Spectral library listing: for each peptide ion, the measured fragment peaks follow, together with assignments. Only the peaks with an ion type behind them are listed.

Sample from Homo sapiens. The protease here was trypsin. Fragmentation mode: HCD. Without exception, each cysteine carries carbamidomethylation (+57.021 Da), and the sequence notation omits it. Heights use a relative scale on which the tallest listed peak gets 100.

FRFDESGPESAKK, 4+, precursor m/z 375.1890
102.056:14.1 immonium E
120.081:100.0 immonium F
129.102:46.9 y1-H2O
130.087:13.2 y1-NH3
147.113:16.6 y1
287.151:26.5 b2-NH3
304.178:19.5 b2
330.190:41.3 y6(2+)
358.700:18.3 y7(2+)
402.217:5.8 y8(2+)
419.204:13.9 internal-RFD
433.276:19.3 y4
451.245:4.8 b3
562.321:15.5 y5
566.273:36.1 b4
659.376:9.7 y6
695.316:11.3 b5
P(correct): 99%

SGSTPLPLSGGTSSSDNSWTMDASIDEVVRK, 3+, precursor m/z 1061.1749
232.092:3.1 b3
298.175:3.7 internal-PLS
303.214:3.1 y2
315.129:24.1 b4-H2O
333.140:6.5 b4
355.197:3.1 internal-PLSG
412.182:6.7 b5-H2O
421.280:2.5 internal-PLPL
430.193:5.6 b5
501.349:3.6 y4
508.790:4.3 y9(2+)
515.282:5.2 a6
525.266:20.4 b6-H2O
543.277:11.1 b6
630.393:9.1 y5
631.823:3.0 y11(2+)
682.344:2.4 y12(2+)
682.847:2.9 y12(2+) 13C
735.403:2.6 b8-H2O
745.419:7.2 y6
753.414:2.8 b8
775.388:3.0 y13(2+)
840.445:2.8 b9
858.504:4.8 y7
945.534:8.7 y8
984.140:4.1 y28(3+)
1016.570:15.1 y9
1020.467:4.1 y18(2+)
1063.987:3.1 y19(2+)
1131.597:11.1 y10
1143.021:6.6 y21(2+)
1171.529:16.7 y22(2+)
1206.538:2.5 y23-NH3(2+)
1215.044:23.3 y23(2+)
1262.639:9.3 y11
1271.587:6.3 y24(2+)
1311.110:10.9 y25-H2O(2+)
1320.113:100.0 y25(2+)
1363.688:11.7 y12
1376.651:5.0 y26(2+)
1416.175:2.5 y27-H2O(2+)
1416.673:4.9 y27-NH3(2+)
1425.182:33.3 y27(2+)
1549.763:3.1 y13
1750.843:3.1 y15
P(correct): 99%

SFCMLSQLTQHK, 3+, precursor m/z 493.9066
110.071:20.3 immonium H
120.081:45.2 immonium F
129.102:52.6 y1-H2O
130.087:7.8 y1-NH3
133.043:15.6 immonium C(cam)
147.113:16.2 y1
197.128:3.6 internal-LT-H2O
201.124:8.8 internal-LS
207.113:100.0 a2
215.138:3.2 internal-LT
235.107:13.2 b2
264.083:15.3 internal-CM-CO
266.161:3.0 y2-H2O
284.171:12.4 y2
292.078:21.2 internal-CM
405.162:9.8 internal-CML
421.229:6.6 y7(2+)
477.771:5.7 y8(2+)
513.277:13.9 y4
543.294:16.1 y9(2+)
614.300:6.8 y10-H2O(2+)
623.312:23.3 y10(2+)
626.356:18.3 y5
688.321:5.6 y11-NH3(2+)
754.414:6.3 y6
824.429:3.0 y7-NH3
841.449:25.1 y7
954.535:14.2 y8
P(correct): 99%

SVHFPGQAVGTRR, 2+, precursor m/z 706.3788
110.071:37.5 immonium H
112.087:4.8 immonium R-NH3
120.081:3.3 immonium F
157.108:3.7 y1-H2O
159.112:5.1 a2
175.119:30.7 y1
257.139:16.2 internal-HF-CO
283.139:1.4 internal-PGQ
285.134:22.8 internal-HF
306.155:30.4 b3-H2O
324.166:100.0 b3
443.239:13.8 a4
462.752:1.4 y9-NH3(2+)
471.233:26.1 b4
471.267:14.0 y9(2+)
536.285:1.5 y10-NH3(2+)
544.801:14.6 y10(2+)
604.817:9.0 y11-NH3(2+)
613.330:31.6 y11(2+)
642.366:2.8 y6-NH3
659.392:2.9 y6
662.864:1.5 y12(2+)
663.363:2.4 y12(2+) 13C
697.375:12.8 p-H2O(2+)
697.870:21.7 p-NH3(2+)
824.405:2.4 b8
844.471:2.7 y8
923.519:8.6 y9-H2O
924.499:54.6 y9-NH3
941.524:58.6 y9
1071.565:13.3 y10-NH3
1088.592:11.7 y10
1209.639:1.4 a12
1237.637:9.0 b12
P(correct): 99%

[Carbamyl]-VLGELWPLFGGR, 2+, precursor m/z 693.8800
102.055:2.6 immonium E
115.087:17.5 a1
120.081:2.4 immonium F
143.081:28.1 b1
159.092:3.3 immonium W
171.113:6.1 internal-LG
187.071:3.7 internal-GE
243.134:2.4 internal-EL
256.165:25.7 b2
289.161:8.7 y3
300.155:43.4 internal-LGE
313.187:19.5 b3
413.239:12.9 internal-LGEL
436.231:6.0 y4
442.229:44.8 b4
486.235:2.9 internal-GELW
549.317:3.1 y5
555.315:12.5 b5
646.367:100.0 y6
741.392:3.1 b6
832.447:64.8 y7
945.531:26.6 y8
1074.579:6.5 y9
1131.596:24.2 y10
1244.683:7.6 y11
P(correct): 99%